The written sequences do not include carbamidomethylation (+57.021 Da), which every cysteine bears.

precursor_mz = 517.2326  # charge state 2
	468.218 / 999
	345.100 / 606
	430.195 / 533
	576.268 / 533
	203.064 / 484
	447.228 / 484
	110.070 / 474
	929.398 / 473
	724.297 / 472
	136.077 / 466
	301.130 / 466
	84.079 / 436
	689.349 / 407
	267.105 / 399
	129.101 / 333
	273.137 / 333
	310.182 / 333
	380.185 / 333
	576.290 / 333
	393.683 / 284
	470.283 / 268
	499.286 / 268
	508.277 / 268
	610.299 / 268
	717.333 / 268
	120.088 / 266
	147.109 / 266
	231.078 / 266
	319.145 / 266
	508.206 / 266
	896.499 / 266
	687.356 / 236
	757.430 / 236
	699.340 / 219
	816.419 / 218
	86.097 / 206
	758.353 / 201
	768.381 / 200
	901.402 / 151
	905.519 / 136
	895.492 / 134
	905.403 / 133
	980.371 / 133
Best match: DDNLEHYK
Confidence: 95%
Other candidates: none found
Elemental formula: C44H64N12O17
Theoretical neutral mass: 1032.4512 Da
Precursor mass error: -0.6 ppm
Intensity explained: 48%
Protein match: Prolyl endopeptidase FAP (FAP, Q12884)
Location: 671-678
Precursor neutral mass: 1032.451 Da
Assignments: 84.079 [imm(K-NH3)] | 86.097 [imm(L/I)] | 110.070 [imm(H)] | 129.101 [y1-H2O] | 136.077 [imm(Y)] | 147.109 [y1] | 203.064 [a2] | 310.182 [y2] | 345.100 [b3] | 380.185 [int(LEH)] | 393.683 [y6-NH3²⁺] | 430.195 [y3-NH3] | 447.228 [y3] | 576.268 [y4] | 689.349 [y5] | 724.297 [b6] | 901.402 [y7-NH3]

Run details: Source organism: Homo sapiens. The digest was prepared with trypsin. Note that the instrument was TripleTOF 5600.